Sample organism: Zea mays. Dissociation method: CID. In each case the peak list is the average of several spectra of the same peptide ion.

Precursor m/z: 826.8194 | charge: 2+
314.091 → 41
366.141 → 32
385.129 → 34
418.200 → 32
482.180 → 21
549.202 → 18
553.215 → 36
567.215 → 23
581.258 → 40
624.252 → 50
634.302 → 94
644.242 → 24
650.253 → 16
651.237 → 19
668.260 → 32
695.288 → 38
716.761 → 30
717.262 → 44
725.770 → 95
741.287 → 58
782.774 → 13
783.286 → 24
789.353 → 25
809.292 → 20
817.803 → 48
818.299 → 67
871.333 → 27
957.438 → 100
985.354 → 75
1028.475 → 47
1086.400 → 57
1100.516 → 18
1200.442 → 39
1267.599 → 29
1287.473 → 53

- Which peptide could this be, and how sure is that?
  AMYSNTDEC[Carbamidomethyl]YDAGR (firm, 99%)

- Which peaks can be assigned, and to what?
  366.141 (b3); 418.200 (y4); 549.202 (b5-H2O); 567.215 (b5); 581.258 (y5); 644.242 (y11^2+); 650.253 (b6-H2O); 651.237 (b6-NH3); 668.260 (b6); 716.761 (y12-H2O^2+); 717.262 (y12-NH3^2+); 725.770 (y12^2+); 741.287 (y6); 782.774 (y13-NH3^2+); 783.286 (b7); 817.803 (precursor-H2O^2+); 818.299 (precursor-NH3^2+); 985.354 (y8); 1086.400 (y9); 1200.442 (y10); 1287.473 (y11)

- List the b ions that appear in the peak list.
  b3, b5, b6 and b7.

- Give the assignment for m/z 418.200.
  The ion at m/z 418.200 is y4, corresponding to the last 4 residues (DAGR), charge 1+.

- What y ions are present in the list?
  y4, y5, y6, y8, y9, y10, y11 and y12.